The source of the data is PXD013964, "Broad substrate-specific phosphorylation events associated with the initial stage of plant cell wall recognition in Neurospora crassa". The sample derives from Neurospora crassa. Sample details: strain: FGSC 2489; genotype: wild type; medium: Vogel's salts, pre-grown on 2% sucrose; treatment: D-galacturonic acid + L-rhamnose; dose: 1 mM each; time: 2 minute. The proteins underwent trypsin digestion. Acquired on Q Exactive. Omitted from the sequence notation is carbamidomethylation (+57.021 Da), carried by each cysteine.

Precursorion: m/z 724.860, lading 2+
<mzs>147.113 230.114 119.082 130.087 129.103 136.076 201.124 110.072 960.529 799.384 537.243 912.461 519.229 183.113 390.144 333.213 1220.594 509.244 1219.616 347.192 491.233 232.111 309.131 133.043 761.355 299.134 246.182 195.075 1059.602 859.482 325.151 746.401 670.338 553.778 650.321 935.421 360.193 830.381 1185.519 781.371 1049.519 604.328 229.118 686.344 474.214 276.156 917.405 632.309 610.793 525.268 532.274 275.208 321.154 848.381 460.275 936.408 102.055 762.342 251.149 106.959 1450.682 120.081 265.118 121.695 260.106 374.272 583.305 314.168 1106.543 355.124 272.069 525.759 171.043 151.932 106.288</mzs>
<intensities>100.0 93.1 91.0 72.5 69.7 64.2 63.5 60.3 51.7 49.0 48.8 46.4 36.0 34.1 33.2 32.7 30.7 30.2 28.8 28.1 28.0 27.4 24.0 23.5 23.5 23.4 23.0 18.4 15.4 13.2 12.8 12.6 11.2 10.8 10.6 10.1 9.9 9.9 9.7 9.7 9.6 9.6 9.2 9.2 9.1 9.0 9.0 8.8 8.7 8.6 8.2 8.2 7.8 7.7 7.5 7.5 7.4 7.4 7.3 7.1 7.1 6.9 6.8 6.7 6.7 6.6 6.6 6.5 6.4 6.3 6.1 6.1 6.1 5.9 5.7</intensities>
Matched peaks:
147.113  y1+
246.182  y2+
333.213  y3+
583.305  y5+
670.338  y6+
799.384  y7+
912.461  y8+
1049.519  y9+
525.268  y9++
1106.543  y10+
553.778  y10++
1220.594  y11+
610.793  y11++
229.118  b2+
537.243  b5+
650.321  b6+
129.103  y1-H2O+
130.087  y1-NH3+
781.371  y7-H2O+
325.151  b3-H2O+
519.229  b5-H2O+
632.309  b6-H2O+
761.355  b7-H2O+
762.342  b7-NH3+
848.381  b8-H2O+
935.421  b9-H2O+
936.408  b9-NH3+
1185.519  b11-H2O+
102.055  a1+
201.124  a2+
509.244  a5+
251.149  internal HI
309.131  internal NGH
110.072  immonium H
136.076  immonium Y
Suggested sequence: EVNGHIESSYSVK
Conf.: 90%
Modifications: none; Chemical formula: C62H97N17O23; Explained intensity: 57%; Backbone bonds with an ion: 10 of 12; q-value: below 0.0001; From protein: Branched-chain-amino-acid aminotransferase (NCU00792, Q7SFT9); Position in protein: 23-35